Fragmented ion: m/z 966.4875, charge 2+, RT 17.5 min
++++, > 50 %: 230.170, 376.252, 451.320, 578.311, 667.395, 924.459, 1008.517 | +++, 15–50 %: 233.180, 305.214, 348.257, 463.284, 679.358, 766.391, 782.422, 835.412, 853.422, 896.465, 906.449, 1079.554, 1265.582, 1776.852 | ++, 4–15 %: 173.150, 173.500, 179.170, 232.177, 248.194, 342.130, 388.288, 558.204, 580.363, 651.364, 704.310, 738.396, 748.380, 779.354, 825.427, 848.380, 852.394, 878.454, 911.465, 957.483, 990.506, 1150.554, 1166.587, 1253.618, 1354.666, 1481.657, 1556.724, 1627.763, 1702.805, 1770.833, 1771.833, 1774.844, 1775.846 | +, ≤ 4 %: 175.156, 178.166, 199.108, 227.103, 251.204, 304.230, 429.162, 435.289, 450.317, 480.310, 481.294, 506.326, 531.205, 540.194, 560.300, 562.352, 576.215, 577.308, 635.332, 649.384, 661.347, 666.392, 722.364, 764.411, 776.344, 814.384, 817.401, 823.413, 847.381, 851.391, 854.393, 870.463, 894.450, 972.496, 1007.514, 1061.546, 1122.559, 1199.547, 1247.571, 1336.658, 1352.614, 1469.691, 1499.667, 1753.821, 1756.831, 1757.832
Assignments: int. PE-CO at 199.108; int. PE at 227.103; tag ion at 305.214; int. PED at 342.130; a1 at 348.257; b1 at 376.252; int. PEDS at 429.162; a2 at 435.289; y1 at 451.320; b2 at 463.284; int. PEDSE at 558.204; b3-H2O at 560.300; y2-H2O at 562.352; b3 at 578.311; y2 at 580.363; y3-H2O at 649.384; a4 at 651.364; b4-H2O at 661.347; y3 at 667.395; b4 at 679.358; a5 at 738.396; b5-H2O at 748.380; y4-H2O at 764.411; b5 at 766.391; y4 at 782.422; a6 at 825.427; b6-H2O at 835.412; b6 at 853.422; a7 at 896.465; b7-H2O at 906.449; y5 at 911.465; b7 at 924.459; prec-H2O²⁺ at 957.483; y6-H2O at 990.506; y6 at 1008.517; y7-H2O at 1061.546; y7 at 1079.554; a9 at 1122.559; b9 at 1150.554; y8 at 1166.587; b10-H2O at 1247.571; y9 at 1253.618; b10 at 1265.582; y10-H2O at 1336.658; b11 at 1352.614; y10 at 1354.666; y11 at 1469.691; b12 at 1481.657; y12 at 1556.724
Candidate: [TMTpro]-ASDTSSAPEDSEK[TMTpro] (high)
Formula: C67[13C]14H132N16[15N]4O33 | Precursor mass error: -0.6 ppm | Share of listed intensity explained: 75% | Cleavages seen: 12 of 12 | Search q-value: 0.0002 | Species: Rattus norvegicus | Neutral mass: 1930.960 Da

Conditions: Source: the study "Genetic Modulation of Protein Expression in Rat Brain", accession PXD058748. Sample species: Rattus norvegicus. The sample: material: whole brain. The protein sample was treated with trypsin for digestion. Mass spectrometer Orbitrap Fusion, fragmentation HCD.